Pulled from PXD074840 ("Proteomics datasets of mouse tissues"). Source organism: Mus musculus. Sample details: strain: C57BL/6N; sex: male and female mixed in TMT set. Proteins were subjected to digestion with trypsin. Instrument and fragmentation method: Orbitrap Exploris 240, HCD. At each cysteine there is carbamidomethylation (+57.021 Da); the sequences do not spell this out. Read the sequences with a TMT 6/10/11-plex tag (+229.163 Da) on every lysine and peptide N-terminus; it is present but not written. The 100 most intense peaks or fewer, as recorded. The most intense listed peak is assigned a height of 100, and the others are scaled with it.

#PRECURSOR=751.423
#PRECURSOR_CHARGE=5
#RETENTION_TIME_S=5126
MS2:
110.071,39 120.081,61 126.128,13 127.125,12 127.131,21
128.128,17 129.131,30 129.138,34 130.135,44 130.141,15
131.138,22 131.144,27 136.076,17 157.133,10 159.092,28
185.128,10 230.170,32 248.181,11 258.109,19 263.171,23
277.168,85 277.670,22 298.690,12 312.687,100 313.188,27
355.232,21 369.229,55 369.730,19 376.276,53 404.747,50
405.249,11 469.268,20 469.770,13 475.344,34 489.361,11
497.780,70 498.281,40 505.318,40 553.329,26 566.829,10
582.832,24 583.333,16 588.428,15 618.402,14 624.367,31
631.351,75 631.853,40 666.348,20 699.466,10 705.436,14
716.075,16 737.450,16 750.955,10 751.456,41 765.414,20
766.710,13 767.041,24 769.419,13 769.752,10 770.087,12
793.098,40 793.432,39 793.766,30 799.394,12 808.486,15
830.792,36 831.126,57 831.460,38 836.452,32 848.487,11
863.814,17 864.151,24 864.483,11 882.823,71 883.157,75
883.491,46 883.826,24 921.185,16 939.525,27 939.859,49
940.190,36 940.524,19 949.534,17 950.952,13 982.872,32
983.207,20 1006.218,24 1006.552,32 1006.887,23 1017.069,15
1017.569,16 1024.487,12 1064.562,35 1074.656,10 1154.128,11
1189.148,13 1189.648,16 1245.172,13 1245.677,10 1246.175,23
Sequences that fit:
  VSHALAEGLGVIACIGEKLDEREAGITEK, very high
Modifications: only the fixed ones
Chemical formula: C155[13C]12H281N40[15N]3O51S
Cleavages seen: 17 of 28
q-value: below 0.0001
Source protein: Triosephosphate isomerase (Tpi1, P17751)
Position in protein: 114-142
Organism: Mus musculus
Measured neutral mass: 3752.079 Da
Residues the ladder does not order: V1-H3, G16-D20, R22-T27
Assignments:
mz,ion
110.07,H immonium
126.13,reporter ion
127.13,reporter ion
127.13,reporter ion
128.13,reporter ion
129.13,reporter ion
129.14,reporter ion
130.14,reporter ion
130.14,reporter ion
131.14,reporter ion
131.14,reporter ion
157.13,internal AL-CO
185.13,internal AL
230.17,whole tag
258.11,internal AEG
277.17,b3++
277.67,b3++ 13C
312.69,b4++
313.19,b4++ 13C
369.23,b5++
369.73,b5++ 13C
376.28,y1+
404.75,b6++
405.25,b6++ 13C
469.27,b7++
469.77,b7++ 13C
497.78,b8++
498.28,b8++ 13C
505.32,y2+
553.33,b3+
566.83,y8++
582.83,b10++
583.33,b10++ 13C
624.37,b4+
631.35,y9++
631.85,y9++ 13C
716.08,y15+++
737.45,b5+
769.42,y16+++
769.75,y16+++ 13C
770.09,y16+++ 13C2
793.10,y17+++
793.43,y17+++ 13C
793.77,y17+++ 13C2
808.49,b6+
830.79,y18+++
831.13,y18+++ 13C
831.46,y18+++ 13C2
863.81,y19+++
864.15,y19+++ 13C
864.48,y19+++ 13C2
882.82,y20+++
883.16,y20+++ 13C
883.49,y20+++ 13C2
883.83,y20+++ 13C3
939.53,y22+++
939.86,y22+++ 13C
940.19,y22+++ 13C2
940.52,y22+++ 13C3
1006.22,y24+++
1006.55,y24+++ 13C
1006.89,y24+++ 13C2
1017.07,y14++
1017.57,y14++ 13C
1189.15,y17++
1189.65,y17++ 13C